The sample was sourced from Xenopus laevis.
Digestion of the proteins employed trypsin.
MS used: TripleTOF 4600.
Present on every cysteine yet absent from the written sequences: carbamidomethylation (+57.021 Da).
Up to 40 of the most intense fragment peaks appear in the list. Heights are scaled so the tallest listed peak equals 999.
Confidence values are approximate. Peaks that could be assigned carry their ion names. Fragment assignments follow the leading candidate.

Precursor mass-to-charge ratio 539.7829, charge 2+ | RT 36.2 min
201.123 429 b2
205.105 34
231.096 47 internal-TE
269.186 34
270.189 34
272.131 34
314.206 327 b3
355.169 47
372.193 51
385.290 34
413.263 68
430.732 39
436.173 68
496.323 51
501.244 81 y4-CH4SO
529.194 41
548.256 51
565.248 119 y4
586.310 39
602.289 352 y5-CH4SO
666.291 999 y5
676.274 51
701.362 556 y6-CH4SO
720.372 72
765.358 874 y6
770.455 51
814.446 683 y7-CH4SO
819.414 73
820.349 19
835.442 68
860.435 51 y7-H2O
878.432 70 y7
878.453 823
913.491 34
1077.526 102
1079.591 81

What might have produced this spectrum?
TVIVTENM[+15.9949]R
ID confidence: very high
Competing matches: -

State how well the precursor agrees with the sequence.
Expected m/z 539.7817; deviation +2.2 ppm.

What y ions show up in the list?
y4, y5, y6 and y7.

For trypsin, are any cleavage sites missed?
No, none.